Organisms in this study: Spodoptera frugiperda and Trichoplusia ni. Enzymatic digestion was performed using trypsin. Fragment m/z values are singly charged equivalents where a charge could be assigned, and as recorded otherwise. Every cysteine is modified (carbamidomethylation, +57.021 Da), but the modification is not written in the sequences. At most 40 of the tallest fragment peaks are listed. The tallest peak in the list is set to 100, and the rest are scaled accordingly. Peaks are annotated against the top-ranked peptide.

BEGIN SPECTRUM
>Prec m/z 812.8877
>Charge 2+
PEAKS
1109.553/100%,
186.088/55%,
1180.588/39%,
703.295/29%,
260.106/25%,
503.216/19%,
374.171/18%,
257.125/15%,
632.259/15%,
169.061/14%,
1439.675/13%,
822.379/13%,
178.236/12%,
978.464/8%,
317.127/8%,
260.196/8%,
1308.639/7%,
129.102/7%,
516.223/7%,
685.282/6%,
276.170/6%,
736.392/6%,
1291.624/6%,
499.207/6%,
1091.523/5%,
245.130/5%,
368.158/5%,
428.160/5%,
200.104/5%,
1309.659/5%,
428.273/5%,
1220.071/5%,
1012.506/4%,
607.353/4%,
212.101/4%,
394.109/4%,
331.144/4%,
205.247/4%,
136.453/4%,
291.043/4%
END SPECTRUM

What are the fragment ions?
mz,ion
260.196,y2
607.353,y5
736.392,y6
1012.506,y8
1109.553,y9
1180.588,y10
1308.639,y11
1439.675,y12
186.088,b2
317.127,b3
516.223,b5
1091.523,y9-H2O
1291.624,y11-NH3
169.061,b2-NH3
428.160,b4-NH3
499.207,b5-NH3
200.104,internal QA
245.130,internal PF
260.106,internal QM
276.170,internal FK
331.144,internal MQA
374.171,internal PFE
503.216,internal PFEE
632.259,internal PFEEE
703.295,internal PFEEEA

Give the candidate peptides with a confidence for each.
{"GQMQAPFEEEAFKL": "firm"}

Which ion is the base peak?
The peak at m/z 1109.553 belongs to y9, i.e. the last 9 residues (PFEEEAFKL), charge 1+.

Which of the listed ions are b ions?
b2, b3 and b5.